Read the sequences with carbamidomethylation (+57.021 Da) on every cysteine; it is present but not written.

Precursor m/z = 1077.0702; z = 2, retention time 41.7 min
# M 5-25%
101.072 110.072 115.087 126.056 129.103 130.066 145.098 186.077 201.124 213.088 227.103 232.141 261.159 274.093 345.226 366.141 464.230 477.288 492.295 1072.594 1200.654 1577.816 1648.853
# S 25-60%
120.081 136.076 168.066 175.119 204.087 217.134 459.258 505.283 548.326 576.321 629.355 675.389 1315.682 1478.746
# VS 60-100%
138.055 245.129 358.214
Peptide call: PFLFAVYDQSATALHFLGR (prob. 99%)
Modified residues: none
Chemical formula: C103H149N25O26
Precursor error: +7.1 ppm
Intensity explained: 68%
Measured neutral mass: 2152.126 Da
Order not fixed by the main ion series: P1-F2, S10-L14
Annotated peaks: imm. Q at 101.07; imm. H at 110.07; imm. F at 120.08; imm. Y at 136.08; y1 at 175.12; a2 at 217.13; y2 at 232.14; b2 at 245.13; internal-FL at 261.16; y3 at 345.23; b3 at 358.21; a4 at 477.29; y4 at 492.30; b4 at 505.28; a5 at 548.33; b5 at 576.32; y5 at 629.36; b6 at 675.39; y10 at 1072.59; y11 at 1200.65; y12 at 1315.68; y13 at 1478.75; y14 at 1577.82; y15 at 1648.85

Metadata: Taxon: Homo sapiens. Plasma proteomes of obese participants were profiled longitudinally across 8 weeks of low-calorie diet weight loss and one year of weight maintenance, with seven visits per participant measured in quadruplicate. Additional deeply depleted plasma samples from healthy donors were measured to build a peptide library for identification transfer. Sample conditions: material: blood plasma. Protein digestion was performed with trypsin. For these spectra the fragmentation method was HCD.